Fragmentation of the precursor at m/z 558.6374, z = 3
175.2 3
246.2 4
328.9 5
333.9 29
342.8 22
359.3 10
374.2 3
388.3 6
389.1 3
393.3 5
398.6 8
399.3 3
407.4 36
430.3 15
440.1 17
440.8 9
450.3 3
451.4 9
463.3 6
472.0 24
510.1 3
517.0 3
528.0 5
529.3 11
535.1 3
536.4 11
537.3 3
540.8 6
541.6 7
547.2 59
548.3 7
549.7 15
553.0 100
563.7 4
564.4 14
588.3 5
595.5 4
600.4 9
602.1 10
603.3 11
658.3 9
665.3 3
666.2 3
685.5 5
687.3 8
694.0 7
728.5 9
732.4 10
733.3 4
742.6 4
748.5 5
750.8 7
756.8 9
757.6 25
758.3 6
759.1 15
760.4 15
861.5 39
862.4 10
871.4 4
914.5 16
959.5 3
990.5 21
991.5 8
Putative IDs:
- K[TMTpro]NHEEEMLALR: 80%
- [TMTpro]-KNHEEEMLALR: 15%
Same sequence; the site is what is uncertain.
Protein: Keratin, type I cytoskeletal 16 (KRT16, P08779)
Protein's organism: Homo sapiens
Marked peaks (first sequence): 175.2: y1, 342.8: b3++, 359.3: y3, 407.4: b4++, 472.0: b5++, 529.3: b2-H2O, 536.4: b6++, 547.2: b2, 548.3: b2 13C, 553.0: precursor-H2O+++, 564.4: y9++, 602.1: b7++, 603.3: y5, 658.3: b8++, 694.0: b9++, 732.4: y6, 733.3: y6 13C, 861.5: y7, 862.4: y7 13C, 990.5: y8, 991.5: y8 13C

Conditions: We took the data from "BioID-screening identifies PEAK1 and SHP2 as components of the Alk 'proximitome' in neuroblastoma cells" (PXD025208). Taxon: Homo sapiens. Conditions of this sample: strain: neuroblastoma cell line expressing inducible ALK-BirA*; material: cells; extract: streptavidin pull-down of biotinylated proteins. Proteins were proteolysed with trypsin. Mass spectrometer: Orbitrap Fusion Lumos. Fragmentation method: CID. Fragments were measured at unit resolution, so match them within 0.5 m/z.